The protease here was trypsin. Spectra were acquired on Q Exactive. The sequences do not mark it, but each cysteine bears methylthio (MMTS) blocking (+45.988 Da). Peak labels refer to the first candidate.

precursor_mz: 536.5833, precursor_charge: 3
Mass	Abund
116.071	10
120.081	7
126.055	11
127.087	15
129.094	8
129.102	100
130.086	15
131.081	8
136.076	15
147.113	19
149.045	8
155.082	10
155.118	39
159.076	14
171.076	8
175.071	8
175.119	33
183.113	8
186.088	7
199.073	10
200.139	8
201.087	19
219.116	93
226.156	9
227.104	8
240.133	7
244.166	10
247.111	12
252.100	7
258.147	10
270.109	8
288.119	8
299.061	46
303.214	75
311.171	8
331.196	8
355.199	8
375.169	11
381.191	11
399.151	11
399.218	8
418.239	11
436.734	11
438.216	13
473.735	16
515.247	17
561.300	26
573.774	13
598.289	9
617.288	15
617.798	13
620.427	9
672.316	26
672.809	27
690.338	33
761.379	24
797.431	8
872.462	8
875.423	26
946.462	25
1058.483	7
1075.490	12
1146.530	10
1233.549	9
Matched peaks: 131.081 = internal-SA-CO, 159.076 = internal-SA, 175.119 = y1+, 183.113 = b2-CH4SO+, 186.088 = internal-AN, 201.087 = internal-AE, 219.116 = a2+, 247.111 = b2+, 270.109 = internal-SAE-H2O, 288.119 = internal-SAE, 303.214 = y2+, 311.171 = b3-CH4SO+, 375.169 = b3+, 381.191 = y6++, 418.239 = y3+, 438.216 = y7++, 473.735 = y8++, 515.247 = precursor-CH4SO+++, 561.300 = y4+, 573.774 = y10++, 617.288 = y11++, 672.316 = y12-H2O++, 672.809 = y12-NH3++, 690.338 = y5+, 761.379 = y6+, 875.423 = y7+, 946.462 = y8+, 1058.483 = y9-NH3+, 1075.490 = y9+, 1146.530 = y10+, 1233.549 = y11+
First choice: M(+15.99)VQSAEANAEE(+14.02)DKR (confidence 0.85)
Modifications: oxidation on M1 and methylation on E11 | Elemental formula: C63H106N20O27S | Theoretical neutral mass: 1606.7257 Da | Share of listed intensity explained: 56% | Cleavages seen: 12 of 13 | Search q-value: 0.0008